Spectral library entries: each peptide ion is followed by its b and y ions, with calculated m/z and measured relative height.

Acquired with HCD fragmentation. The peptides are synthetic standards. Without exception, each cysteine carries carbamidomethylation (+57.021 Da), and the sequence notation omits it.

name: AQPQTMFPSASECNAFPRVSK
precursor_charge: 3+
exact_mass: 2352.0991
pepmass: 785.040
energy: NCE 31
moz: [147.113, 200.103, 234.145, 539.777, 586.367, 647.814, 683.333, 726.849, 733.436, 775.375, 804.473, 848.909, 901.424, 914.429, 918.516, 964.953, 1028.983, 1077.509, 1294.621, 1452.690, 1549.743, 1696.811]
rel: [128, 510, 48, 58, 600, 63, 61, 110, 243, 999, 143, 386, 156, 140, 133, 437, 74, 445, 137, 79, 379, 80]
ann: ["y1", "b2", "y2", "y9++", "y5", "y11++", "y12++", "y13++", "y6", "y14++", "y7", "y15++", "b8", "y16++", "y8", "y17++", "y18++", "y19++", "y11", "y13", "y14", "y15"]

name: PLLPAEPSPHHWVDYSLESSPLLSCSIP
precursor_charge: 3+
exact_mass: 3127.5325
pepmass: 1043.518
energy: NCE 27
moz: [116.071, 211.144, 229.155, 324.228, 621.361, 789.417, 870.431, 970.489, 1035.010, 1078.526, 1114.028, 1122.042, 1227.110, 1283.652, 1327.168]
rel: [658, 999, 190, 813, 238, 89, 68, 210, 669, 159, 520, 644, 512, 202, 58]
ann: ["y1", "b2", "y2", "b3", "b6", "y7", "b15++", "b17++", "b18++", "b19++", "y19++", "b20++", "b22++", "b23++", "b24++"]

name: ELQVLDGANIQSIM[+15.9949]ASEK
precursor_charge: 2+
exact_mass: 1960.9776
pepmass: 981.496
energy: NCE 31
moz: [147.113, 243.134, 363.187, 371.193, 434.225, 470.261, 581.260, 583.345, 694.344, 781.376, 826.430, 909.435, 1022.519, 1136.562, 1207.599, 1264.620, 1379.647, 1492.731, 1591.800, 1599.805]
rel: [170, 152, 167, 999, 174, 239, 323, 59, 90, 321, 66, 246, 151, 210, 72, 272, 363, 232, 93, 68]
ann: ["y1", "b2", "y3", "b3", "y4", "b4", "y5", "b5", "y6", "y7", "b8", "y8", "y9", "y10", "y11", "y12", "y13", "y14", "y15", "b15"]

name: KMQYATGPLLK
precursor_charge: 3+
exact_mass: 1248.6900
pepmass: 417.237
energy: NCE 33
moz: [147.113, 235.670, 260.143, 260.197, 276.136, 373.281, 388.201, 470.334, 527.355, 551.265, 628.403]
rel: [999, 184, 122, 738, 94, 224, 405, 375, 449, 631, 625]
ann: ["y1", "y4++", "b2", "y2", "b4++", "y3", "b3", "y4", "y5", "b4", "y6"]

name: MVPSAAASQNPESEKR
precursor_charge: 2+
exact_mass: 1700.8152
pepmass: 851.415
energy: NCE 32
moz: [175.119, 231.116, 303.214, 328.169, 432.257, 519.289, 557.275, 644.318, 687.834, 736.360, 745.384, 859.427, 987.485, 1074.517, 1145.555, 1216.592, 1287.629, 1374.661, 1471.714]
rel: [61, 67, 52, 17, 17, 34, 21, 62, 38, 999, 166, 92, 74, 198, 137, 99, 33, 44, 124]
ann: ["y1", "b2", "y2", "b3", "y3", "y4", "b6", "y12++", "y13++", "y14++", "y6", "y7", "y8", "y9", "y10", "y11", "y12", "y13", "y14"]

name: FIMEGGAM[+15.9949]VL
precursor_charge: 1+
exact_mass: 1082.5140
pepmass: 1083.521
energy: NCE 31
moz: [261.160, 378.206, 392.200, 706.323, 823.369, 853.358]
rel: [999, 563, 306, 663, 319, 551]
ann: ["b2", "y3", "b3", "b7", "y8", "b8"]

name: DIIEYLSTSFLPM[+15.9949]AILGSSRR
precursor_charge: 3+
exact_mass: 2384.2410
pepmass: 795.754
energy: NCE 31
moz: [175.119, 229.118, 342.202, 471.245, 552.303, 634.308, 682.379, 725.895, 776.419, 819.935, 876.477, 958.009, 1006.546, 1022.530, 1079.072, 1103.599, 1135.614]
rel: [489, 887, 495, 423, 189, 159, 111, 294, 327, 999, 834, 737, 55, 583, 182, 78, 99]
ann: ["y1", "b2", "b3", "b4", "y10++", "b5", "y12++", "y13++", "y14++", "y15++", "y16++", "y17++", "y9", "y18++", "y19++", "y10", "y20++"]

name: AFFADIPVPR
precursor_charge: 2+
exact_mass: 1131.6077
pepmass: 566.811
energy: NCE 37
moz: [175.119, 219.113, 272.172, 366.181, 468.293, 581.377, 696.404]
rel: [310, 798, 425, 313, 999, 483, 214]
ann: ["y1", "b2", "y2", "b3", "y4", "y5", "y6"]